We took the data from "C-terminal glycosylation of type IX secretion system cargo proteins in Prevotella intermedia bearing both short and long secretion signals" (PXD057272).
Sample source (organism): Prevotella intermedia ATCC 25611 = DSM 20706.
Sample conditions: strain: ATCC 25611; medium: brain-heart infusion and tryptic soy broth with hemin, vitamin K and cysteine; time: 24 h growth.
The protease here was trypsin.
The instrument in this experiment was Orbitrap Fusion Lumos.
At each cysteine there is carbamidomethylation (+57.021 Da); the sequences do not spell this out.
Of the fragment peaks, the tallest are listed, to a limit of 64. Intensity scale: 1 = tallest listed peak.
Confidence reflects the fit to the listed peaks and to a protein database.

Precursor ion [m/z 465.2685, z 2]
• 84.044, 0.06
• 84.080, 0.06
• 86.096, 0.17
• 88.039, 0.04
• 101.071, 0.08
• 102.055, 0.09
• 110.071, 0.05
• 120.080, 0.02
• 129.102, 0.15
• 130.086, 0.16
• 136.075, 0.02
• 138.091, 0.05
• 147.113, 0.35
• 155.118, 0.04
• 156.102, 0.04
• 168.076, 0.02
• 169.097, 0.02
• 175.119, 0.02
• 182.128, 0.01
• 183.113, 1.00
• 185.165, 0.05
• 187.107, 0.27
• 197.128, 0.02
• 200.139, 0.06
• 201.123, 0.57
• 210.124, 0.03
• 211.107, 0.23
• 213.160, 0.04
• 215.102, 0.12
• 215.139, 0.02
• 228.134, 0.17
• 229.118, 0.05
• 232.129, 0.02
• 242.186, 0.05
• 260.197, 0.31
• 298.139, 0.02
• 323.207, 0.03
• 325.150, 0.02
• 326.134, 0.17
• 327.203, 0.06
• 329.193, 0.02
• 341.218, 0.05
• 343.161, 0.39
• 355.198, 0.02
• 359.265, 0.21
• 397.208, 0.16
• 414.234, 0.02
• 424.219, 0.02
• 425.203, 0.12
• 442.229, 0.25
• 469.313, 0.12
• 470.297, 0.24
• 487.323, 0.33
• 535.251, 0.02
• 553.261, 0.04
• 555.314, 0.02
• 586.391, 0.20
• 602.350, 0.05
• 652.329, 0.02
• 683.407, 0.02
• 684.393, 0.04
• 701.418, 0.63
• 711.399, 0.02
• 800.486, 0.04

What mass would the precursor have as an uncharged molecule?
The neutral mass is 928.522 Da, from (m/z − 1.00728) × 2.

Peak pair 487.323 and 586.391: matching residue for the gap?
The step is 99.068; valine (V) has residue mass 99.068 and matches it.

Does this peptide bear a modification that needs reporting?
No, none.

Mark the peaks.
imm. E-H2O at 84.044, imm. K-NH3 at 84.080, imm. L/I at 86.096, imm. D at 88.039, imm. Q at 101.071, a1 at 102.055, y1-H2O at 129.102, y1-NH3 at 130.086, y1 at 147.113, int. VL-CO at 185.165, int. VD-CO at 187.107, int. VQ-CO at 200.139, a2 at 201.123, b2-H2O at 211.107, int. VL at 213.160, int. VD at 215.102, int. VQ at 228.134, b2 at 229.118, y2-H2O at 242.186, y2 at 260.197, b3-H2O at 326.134, int. VQV at 327.203, int. QVL at 341.218, int. DVQ at 343.161, y3 at 359.265, b4-H2O at 425.203, int. VDVQ at 442.229, y4-H2O at 469.313, y4-NH3 at 470.297, y4 at 487.323, b5-H2O at 553.261, y5 at 586.391, b6-H2O at 652.329, y6-H2O at 683.407, y6-NH3 at 684.393, y6 at 701.418, y7 at 800.486

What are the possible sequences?
EVDVQVLK
Certainty: 99%
Other possibilities: nothing close

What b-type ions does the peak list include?
b2.

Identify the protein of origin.
Uncharacterized protein (CTM46_03220, A0A2D3LJ10), residues 135 to 142; it is shared, with other genes numbering 9.

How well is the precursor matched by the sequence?
Expected m/z 465.2687; deviation -0.5 ppm.

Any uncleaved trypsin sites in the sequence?
No missed sites.